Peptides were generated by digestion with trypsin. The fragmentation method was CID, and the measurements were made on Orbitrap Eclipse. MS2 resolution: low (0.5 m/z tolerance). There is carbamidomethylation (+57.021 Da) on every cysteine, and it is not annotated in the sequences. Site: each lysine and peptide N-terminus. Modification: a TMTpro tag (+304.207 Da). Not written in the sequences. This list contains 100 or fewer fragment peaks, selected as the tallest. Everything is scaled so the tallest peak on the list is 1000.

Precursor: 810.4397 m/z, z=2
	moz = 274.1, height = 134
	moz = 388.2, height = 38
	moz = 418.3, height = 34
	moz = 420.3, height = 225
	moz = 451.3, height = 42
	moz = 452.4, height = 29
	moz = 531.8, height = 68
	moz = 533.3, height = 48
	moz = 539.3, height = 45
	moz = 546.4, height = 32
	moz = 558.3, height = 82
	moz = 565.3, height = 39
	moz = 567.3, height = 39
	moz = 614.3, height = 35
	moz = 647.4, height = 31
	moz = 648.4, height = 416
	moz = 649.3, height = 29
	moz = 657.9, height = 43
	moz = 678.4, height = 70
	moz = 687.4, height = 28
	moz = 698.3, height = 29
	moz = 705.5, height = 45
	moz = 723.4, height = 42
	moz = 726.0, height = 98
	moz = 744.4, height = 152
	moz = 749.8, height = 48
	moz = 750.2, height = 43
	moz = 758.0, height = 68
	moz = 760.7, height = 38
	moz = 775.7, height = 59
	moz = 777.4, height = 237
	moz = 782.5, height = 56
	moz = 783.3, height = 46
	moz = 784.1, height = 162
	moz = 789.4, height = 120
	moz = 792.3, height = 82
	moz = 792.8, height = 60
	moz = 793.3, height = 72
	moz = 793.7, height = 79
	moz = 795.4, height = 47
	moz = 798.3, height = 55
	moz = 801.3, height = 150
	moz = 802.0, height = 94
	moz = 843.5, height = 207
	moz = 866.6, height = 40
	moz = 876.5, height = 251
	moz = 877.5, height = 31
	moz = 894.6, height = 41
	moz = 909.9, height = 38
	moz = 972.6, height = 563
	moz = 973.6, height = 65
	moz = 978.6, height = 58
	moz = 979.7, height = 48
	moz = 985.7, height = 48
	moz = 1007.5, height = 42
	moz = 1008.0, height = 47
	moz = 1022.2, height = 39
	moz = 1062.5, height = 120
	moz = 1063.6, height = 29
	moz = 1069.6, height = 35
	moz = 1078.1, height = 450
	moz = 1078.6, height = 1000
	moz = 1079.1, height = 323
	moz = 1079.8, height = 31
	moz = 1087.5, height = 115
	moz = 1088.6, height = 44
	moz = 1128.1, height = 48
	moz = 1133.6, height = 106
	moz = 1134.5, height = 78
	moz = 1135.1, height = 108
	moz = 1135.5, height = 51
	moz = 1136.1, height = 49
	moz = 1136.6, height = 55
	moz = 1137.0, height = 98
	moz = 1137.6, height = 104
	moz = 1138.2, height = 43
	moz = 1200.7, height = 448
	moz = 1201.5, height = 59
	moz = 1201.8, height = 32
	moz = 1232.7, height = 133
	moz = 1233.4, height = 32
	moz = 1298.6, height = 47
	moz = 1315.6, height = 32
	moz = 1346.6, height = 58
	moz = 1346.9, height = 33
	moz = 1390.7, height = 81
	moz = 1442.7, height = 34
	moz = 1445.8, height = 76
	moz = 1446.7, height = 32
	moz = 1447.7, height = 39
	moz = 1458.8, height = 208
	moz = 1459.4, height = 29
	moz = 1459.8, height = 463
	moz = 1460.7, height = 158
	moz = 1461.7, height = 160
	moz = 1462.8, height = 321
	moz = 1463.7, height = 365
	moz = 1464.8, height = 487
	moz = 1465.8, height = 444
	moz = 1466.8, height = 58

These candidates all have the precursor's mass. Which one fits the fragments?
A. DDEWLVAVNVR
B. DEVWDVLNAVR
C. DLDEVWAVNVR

C, DLDEVWAVNVR.

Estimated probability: 99%
Peak assignments: 274.1: y2 | 388.2: y3 | 420.3: b1 | 533.3: b2 | 558.3: y5 | 648.4: b3 | 649.3: b3 isotope | 744.4: y6 | 777.4: b4 | 801.3: prec-H2O++ | 843.5: y7 | 876.5: b5 | 877.5: b5 isotope | 972.6: y8 | 973.6: y8 isotope | 1062.5: b6 | 1063.6: b6 isotope | 1069.6: y9-H2O | 1087.5: y9 | 1088.6: y9 isotope | 1133.6: b7 | 1134.5: b7 isotope | 1200.7: y10 | 1201.5: y10 isotope | 1232.7: b8 | 1445.8: b10 | 1446.7: b10 isotope